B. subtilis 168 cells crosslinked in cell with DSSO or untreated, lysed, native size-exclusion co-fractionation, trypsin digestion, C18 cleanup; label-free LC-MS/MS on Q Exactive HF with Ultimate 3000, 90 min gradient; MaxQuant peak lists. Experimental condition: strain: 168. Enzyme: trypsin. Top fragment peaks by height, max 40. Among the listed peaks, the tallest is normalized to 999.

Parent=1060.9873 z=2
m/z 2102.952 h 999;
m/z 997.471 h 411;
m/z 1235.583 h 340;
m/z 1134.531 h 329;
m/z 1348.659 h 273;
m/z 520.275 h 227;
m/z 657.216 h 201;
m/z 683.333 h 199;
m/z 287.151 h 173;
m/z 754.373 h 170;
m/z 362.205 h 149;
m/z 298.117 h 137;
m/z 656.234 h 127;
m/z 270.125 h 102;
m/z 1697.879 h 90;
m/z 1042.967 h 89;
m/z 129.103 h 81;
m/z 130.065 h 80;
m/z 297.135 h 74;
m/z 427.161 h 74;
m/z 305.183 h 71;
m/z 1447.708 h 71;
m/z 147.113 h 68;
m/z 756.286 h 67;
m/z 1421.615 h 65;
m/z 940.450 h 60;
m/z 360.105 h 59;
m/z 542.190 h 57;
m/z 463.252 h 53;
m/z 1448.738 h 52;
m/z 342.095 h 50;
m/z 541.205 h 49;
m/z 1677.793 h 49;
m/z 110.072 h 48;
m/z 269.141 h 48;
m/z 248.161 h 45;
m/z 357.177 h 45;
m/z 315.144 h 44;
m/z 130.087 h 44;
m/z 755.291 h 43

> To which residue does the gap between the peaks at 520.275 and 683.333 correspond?
The observed gap, 163.058, agrees with the residue mass of tyrosine (Y), 163.063.

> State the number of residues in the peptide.
A total of 19 residues.

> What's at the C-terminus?
Lysine, K.

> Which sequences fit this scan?
QWEDDVLTHGWAYGTGGTK (99%)

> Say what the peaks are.
997.471 → y10
1235.583 → y12
1134.531 → y11
1348.659 → y13
520.275 → y6
657.216 → b5-NH3
683.333 → y7
287.151 → a2
754.373 → y8
362.205 → y4
298.117 → b2-NH3
656.234 → b5-H2O
129.103 → y1-H2O
297.135 → b2-H2O
427.161 → b3-NH3
305.183 → y3
1447.708 → y14
147.113 → y1
756.286 → b6-NH3
1421.615 → b12-NH3
940.450 → y9
360.105 → internal EDD
542.190 → b4-NH3
463.252 → y5
342.095 → internal EDD-H2O
541.205 → b4-H2O
1677.793 → y16
110.072 → imm H
248.161 → y2
315.144 → b2
130.087 → y1-NH3
755.291 → b6-H2O